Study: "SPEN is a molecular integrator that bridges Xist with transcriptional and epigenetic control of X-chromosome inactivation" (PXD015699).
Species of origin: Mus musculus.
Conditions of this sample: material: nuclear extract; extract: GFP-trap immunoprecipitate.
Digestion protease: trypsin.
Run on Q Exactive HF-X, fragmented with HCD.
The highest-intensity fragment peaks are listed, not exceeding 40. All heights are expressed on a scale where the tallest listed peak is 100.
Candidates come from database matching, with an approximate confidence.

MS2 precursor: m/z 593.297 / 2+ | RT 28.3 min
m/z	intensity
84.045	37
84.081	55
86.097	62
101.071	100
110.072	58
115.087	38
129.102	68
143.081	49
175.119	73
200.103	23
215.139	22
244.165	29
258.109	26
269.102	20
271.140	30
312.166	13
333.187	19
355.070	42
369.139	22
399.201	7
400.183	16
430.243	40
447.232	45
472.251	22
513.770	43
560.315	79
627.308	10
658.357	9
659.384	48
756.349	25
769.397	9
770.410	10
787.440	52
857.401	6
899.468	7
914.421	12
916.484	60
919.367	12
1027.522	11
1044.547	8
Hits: {"[Acetyl]-AEREVETGPR": "99%"}
Modified residues: acetylation on the N-terminus
Calculated monoisotopic mass: 1184.5786 Da
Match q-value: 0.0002
Organism: Mus musculus
Precursor neutral mass: 1184.579 Da
Assigned peaks: 84.045 (imm E-18), 175.119 (y1), 271.140 (y5-18^2), 312.166 (y3-17), 399.201 (b3), 430.243 (y4), 472.251 (y8^2), 627.308 (b5), 658.357 (y6), 756.349 (b6), 769.397 (y7-18), 857.401 (b7), 914.421 (b8)